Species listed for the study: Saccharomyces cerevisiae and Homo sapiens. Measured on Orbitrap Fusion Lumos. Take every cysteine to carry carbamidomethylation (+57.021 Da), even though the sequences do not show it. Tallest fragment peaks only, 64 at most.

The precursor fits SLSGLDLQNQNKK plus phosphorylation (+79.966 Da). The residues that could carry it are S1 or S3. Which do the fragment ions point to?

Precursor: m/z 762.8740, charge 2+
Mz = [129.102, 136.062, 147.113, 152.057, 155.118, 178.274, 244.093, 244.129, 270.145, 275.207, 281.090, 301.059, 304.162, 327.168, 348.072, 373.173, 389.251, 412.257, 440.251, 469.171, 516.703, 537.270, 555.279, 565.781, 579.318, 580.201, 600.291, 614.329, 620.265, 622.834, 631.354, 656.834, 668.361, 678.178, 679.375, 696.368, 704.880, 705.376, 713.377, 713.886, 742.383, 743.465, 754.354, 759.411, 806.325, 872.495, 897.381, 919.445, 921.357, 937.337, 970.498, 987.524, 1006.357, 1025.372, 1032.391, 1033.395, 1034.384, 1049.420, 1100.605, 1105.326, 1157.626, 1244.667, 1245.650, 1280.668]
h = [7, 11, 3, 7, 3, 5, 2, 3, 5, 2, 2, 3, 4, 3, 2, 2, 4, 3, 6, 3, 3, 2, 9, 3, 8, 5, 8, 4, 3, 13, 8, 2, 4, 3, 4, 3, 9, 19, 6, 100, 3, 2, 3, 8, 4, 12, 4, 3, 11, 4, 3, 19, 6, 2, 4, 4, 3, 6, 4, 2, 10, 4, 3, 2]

The ions y11(2+) at 622.834, y12(2+) at 679.375 and y11 at 1244.667 fit S1 and not S3. Site: S1. Peptide: S(ph)LSGLDLQNQNKK.

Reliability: 99%
Ions assigned:
129.102	y1-H2O
147.113	y1
270.145	b3-H3PO4
275.207	y2
281.090	b2
327.168	b4-H3PO4
373.173	int SGLD
389.251	y3
440.251	b5-H3PO4
555.279	b6-H3PO4
579.318	y10(2+)
614.329	y5-NH3
622.834	y11(2+)
631.354	y5
668.361	b7-H3PO4
679.375	y12(2+)
713.886	precursor-H3PO4(2+)
742.383	y6-NH3
759.411	y6
872.495	y7
970.498	y8-NH3
987.524	y8
1100.605	y9
1157.626	y10
1244.667	y11
1245.650	y11+i
1280.668	b12-H3PO4